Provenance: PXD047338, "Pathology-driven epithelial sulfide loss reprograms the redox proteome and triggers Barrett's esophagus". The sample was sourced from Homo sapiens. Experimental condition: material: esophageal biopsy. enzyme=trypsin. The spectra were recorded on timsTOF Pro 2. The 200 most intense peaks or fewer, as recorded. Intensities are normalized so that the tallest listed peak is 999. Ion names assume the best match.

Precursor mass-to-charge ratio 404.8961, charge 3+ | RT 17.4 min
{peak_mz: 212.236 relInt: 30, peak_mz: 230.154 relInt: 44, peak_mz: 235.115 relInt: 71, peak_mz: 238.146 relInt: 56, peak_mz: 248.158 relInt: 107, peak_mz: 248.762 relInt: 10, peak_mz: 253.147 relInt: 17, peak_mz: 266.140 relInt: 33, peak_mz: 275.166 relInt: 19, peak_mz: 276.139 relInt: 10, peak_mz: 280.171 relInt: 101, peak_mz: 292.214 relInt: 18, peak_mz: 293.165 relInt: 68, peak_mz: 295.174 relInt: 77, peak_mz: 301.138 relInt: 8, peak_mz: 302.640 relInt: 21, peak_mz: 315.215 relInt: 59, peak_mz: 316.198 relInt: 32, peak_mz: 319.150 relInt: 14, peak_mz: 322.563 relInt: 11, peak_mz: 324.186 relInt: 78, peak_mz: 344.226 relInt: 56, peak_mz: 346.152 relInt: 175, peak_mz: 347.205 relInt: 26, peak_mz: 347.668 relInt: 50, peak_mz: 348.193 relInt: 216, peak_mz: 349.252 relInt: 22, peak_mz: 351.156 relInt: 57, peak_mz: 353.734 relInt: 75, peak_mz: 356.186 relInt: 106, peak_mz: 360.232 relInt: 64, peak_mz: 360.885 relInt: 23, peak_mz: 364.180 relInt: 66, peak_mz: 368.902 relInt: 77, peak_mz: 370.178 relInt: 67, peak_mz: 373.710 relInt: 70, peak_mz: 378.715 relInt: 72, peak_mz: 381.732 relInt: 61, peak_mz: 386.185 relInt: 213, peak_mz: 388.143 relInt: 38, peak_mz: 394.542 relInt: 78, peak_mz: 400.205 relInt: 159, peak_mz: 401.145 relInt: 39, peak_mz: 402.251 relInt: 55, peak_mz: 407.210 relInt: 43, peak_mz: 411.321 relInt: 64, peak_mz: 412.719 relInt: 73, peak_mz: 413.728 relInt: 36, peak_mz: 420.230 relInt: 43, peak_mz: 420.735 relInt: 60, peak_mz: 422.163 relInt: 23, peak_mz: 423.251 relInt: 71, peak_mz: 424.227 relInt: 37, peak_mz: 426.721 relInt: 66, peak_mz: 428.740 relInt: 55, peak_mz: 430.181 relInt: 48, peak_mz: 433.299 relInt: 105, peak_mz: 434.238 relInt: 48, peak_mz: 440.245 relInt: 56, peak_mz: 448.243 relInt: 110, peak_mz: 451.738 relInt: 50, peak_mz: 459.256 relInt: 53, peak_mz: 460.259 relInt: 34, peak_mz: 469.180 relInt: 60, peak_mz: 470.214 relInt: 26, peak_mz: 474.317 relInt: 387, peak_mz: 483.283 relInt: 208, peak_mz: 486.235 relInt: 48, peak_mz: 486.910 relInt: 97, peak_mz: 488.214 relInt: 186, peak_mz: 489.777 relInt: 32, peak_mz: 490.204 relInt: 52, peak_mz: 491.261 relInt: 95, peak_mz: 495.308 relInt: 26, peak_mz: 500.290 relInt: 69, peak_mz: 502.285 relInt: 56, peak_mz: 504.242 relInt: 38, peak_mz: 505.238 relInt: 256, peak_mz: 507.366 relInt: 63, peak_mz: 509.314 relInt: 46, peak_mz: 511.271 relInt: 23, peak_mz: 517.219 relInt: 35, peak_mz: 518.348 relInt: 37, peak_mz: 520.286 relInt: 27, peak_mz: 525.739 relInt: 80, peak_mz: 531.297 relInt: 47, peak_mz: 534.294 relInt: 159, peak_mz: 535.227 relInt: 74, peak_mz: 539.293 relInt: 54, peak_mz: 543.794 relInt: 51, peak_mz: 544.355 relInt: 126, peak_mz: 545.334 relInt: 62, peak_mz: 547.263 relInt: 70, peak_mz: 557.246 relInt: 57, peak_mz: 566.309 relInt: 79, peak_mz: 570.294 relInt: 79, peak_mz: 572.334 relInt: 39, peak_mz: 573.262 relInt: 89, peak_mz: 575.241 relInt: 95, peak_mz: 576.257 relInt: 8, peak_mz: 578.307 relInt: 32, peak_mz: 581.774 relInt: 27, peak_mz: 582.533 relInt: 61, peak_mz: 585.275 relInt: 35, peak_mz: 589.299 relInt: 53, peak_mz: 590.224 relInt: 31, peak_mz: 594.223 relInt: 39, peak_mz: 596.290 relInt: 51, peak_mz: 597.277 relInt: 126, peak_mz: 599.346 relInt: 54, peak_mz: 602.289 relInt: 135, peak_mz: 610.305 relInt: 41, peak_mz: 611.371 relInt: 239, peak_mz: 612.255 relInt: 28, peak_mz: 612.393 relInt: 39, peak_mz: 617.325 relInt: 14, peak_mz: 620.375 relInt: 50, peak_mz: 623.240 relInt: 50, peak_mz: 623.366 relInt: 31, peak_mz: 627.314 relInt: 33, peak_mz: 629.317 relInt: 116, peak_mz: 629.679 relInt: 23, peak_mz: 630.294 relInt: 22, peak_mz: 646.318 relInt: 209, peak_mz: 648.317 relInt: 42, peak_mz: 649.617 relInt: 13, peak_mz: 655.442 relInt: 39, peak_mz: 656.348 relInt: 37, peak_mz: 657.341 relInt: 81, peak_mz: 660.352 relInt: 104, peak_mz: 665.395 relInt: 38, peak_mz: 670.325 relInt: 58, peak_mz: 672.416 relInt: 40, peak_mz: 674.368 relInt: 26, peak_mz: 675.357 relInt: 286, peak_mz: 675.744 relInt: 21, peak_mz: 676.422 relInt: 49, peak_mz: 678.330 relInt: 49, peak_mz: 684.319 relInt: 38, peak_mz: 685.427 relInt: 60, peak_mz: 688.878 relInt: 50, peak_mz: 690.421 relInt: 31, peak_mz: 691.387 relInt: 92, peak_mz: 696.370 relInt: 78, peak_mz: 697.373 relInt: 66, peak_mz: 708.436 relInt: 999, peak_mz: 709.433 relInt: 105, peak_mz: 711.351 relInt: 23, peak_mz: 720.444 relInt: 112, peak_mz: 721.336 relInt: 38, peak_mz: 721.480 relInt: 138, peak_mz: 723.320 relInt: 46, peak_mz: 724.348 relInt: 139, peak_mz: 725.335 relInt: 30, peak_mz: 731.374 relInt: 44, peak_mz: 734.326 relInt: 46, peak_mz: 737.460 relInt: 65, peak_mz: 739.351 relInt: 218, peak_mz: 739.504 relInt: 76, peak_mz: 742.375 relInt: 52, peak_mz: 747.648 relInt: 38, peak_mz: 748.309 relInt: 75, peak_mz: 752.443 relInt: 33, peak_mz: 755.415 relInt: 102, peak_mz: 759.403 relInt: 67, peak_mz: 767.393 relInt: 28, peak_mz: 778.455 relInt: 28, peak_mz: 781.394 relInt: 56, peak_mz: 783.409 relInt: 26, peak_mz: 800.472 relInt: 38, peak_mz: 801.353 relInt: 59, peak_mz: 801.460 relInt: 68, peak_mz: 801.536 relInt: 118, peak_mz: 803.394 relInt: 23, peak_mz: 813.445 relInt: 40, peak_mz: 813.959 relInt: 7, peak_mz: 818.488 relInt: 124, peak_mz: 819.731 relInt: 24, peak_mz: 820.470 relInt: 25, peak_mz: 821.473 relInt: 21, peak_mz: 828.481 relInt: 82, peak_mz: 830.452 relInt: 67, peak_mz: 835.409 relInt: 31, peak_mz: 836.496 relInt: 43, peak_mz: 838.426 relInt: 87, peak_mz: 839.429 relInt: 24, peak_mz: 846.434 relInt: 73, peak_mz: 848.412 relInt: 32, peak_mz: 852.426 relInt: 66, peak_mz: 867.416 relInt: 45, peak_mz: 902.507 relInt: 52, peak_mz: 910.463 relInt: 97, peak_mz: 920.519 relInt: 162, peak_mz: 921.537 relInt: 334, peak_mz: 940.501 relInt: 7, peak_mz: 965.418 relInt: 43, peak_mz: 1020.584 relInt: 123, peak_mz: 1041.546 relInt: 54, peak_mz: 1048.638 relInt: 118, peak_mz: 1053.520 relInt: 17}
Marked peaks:
248.158 y2
474.317 y4
611.371 y5
708.436 y6
836.496 y7
505.238 b4
602.289 b5
739.351 b6
370.178 b6++
852.426 b7
426.721 b7++
690.421 y6-H2O
818.488 y7-H2O
488.214 b4-NH3
585.275 b5-NH3
721.336 b6-H2O
835.409 b7-NH3
711.351 a6
709.433 y6 isotope
Likeliest peptide: KTM(+15.99)QPHLLTK, 0.98
Modified residues: oxidation on M3
Molecular formula: C53H93N15O15S
Monoisotopic mass: 1211.6696 Da
Precursor mass error: -2.6 ppm
Explained intensity: 22%
Bond coverage: 6 of 9
Protein match: Envoplakin (EVPL, Q92817)
Position in protein: 1008-1017
Protein's organism: Homo sapiens
Measured neutral mass: 1211.666 Da
Stretches of unproven order: K1-M3, T9-K10